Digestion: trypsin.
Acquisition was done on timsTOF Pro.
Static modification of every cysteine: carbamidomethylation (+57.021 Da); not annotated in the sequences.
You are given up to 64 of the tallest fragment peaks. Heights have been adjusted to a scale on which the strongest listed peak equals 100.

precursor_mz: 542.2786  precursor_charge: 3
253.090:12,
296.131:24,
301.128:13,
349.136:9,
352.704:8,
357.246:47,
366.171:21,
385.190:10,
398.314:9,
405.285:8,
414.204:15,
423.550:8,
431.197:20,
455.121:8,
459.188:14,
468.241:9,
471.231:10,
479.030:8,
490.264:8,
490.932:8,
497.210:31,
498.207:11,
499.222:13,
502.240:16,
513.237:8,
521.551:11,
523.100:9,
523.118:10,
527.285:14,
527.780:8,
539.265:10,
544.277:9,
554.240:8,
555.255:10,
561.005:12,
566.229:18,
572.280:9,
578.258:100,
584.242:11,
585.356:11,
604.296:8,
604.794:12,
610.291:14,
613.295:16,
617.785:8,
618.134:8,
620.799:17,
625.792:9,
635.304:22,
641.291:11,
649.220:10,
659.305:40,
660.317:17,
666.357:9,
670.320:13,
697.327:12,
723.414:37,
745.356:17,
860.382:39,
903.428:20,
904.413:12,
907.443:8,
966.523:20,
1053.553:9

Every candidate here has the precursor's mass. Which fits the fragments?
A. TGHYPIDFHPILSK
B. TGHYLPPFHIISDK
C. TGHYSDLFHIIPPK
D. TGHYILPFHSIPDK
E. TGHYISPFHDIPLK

Choose E, TGHYISPFHDIPLK. Matched b and y fragment ions: 1 for A, 4 for B, 1 for C, 4 for D and 10 for E.

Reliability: high
Ions assigned: 357.25 is y3 +PLK, 585.36 is y5 +DI, 966.52 is y8 +PFH, 1053.55 is y9 +S, 527.29 is y9++, 296.13 is b3 +TGH, 459.19 is b4 +Y, 572.28 is b5 +I, 659.31 is b6 +S, 903.43 is b8 +PF, 578.26 is b10++ +HD, 352.70 is y6-H2O++, 641.29 is b6-H2O, 625.79 is b11-H2O++, 431.20 is a4, 366.17 is int HDI, 471.23 is int GHYI, 497.21 is int PFHD, 513.24 is int FHDI, 610.29 is int PFHDI